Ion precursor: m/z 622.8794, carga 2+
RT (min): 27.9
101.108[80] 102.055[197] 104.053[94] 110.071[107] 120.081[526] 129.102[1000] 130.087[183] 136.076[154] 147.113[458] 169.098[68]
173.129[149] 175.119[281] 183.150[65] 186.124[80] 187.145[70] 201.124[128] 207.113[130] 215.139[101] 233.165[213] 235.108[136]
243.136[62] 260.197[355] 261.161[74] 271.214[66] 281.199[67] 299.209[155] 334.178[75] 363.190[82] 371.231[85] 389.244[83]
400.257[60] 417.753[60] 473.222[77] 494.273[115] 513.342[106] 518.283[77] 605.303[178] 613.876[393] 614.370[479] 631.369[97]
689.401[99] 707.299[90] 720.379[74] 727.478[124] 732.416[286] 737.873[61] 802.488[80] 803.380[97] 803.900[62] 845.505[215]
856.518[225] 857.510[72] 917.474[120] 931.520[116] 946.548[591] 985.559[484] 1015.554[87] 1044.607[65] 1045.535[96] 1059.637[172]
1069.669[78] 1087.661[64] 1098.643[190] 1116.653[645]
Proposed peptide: KGITLTLEELK
ID confidence: 0.99
Molecular formula: C56H101N13O18
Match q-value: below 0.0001
Protein: Bacterial seryl-tRNA synthetase related (MMP0816, Q6LZ13)
Position in protein: 52-62
Protein's organism: Methanococcus maripaludis
Measured neutral mass: 1243.744 Da
Residues whose order the peaks leave open: none
Labelled peaks: 147.113 = y1+ +K; 260.197 = y2+ +L; 389.244 = y3+ +E; 518.283 = y4+ +E; 631.369 = y5+ +L; 732.416 = y6+ +T; 845.505 = y7+ +L; 946.548 = y8+ +T; 1059.637 = y9+ +I; 1116.653 = y10+ +G; 186.124 = b2+ +KG; 299.209 = b3+ +I; 400.257 = b4+ +T; 513.342 = b5+ +L; 727.478 = b7+ +TL; 856.518 = b8+ +E; 985.559 = b9+ +E; 1098.643 = b10+ +L; 129.102 = y1-H2O+; 130.087 = y1-NH3+; 371.231 = y3-H2O+; 169.098 = b2-NH3+; 281.199 = b3-H2O+; 101.108 = a1+; 271.214 = a3+; 613.876 = p-H2O++; 614.370 = p-NH3++; 187.145 = IT-CO internal; 215.139 = IT internal; 243.136 = LE internal; 102.055 = imm E

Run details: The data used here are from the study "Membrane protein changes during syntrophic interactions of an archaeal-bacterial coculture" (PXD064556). The study's record names Nitratidesulfovibrio vulgaris str. Hildenborough and Methanococcus maripaludis S2. Recorded for this sample: treatment: monoculture; material: whole cells; medium: CCMA medium, anaerobic, 37 °C; time: stationary phase. Proteolytic enzyme: trypsin. Peptides were fragmented with HCD and the spectra were recorded on Orbitrap Exploris 480.